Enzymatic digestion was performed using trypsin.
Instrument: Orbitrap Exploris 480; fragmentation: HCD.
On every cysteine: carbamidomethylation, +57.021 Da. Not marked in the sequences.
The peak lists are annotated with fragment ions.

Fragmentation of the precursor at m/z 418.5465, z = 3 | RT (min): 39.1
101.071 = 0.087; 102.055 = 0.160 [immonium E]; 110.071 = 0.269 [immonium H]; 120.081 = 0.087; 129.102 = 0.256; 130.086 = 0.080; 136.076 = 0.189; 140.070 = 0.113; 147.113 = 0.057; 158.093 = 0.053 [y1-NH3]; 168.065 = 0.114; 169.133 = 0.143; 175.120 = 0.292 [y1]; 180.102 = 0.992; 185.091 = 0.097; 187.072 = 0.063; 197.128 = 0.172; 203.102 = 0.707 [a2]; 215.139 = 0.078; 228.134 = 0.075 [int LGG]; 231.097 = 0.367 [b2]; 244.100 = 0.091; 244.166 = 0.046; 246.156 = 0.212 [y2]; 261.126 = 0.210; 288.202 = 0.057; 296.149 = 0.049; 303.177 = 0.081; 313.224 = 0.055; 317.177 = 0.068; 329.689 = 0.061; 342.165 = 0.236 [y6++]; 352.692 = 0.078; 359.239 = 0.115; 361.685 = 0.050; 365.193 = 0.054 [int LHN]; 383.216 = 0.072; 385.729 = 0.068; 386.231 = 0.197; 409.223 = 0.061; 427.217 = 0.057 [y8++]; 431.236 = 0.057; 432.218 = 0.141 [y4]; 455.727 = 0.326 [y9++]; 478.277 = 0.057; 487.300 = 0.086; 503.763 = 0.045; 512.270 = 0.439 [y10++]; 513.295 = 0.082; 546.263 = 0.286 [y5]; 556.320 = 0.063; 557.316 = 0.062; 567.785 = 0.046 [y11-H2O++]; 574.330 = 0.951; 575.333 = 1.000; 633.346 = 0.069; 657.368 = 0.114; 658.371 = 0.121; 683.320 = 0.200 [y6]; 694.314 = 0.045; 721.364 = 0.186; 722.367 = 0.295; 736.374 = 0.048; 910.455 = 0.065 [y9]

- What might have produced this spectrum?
  1. TELGGLHNGEAR (99%)
Further peaks fit a co-eluting peptide: LM(ox)SQALR (2+, m/z 417.73): b2 261.126, y2 288.202, y3 359.239, y4 487.300, y5 574.330, y6 721.364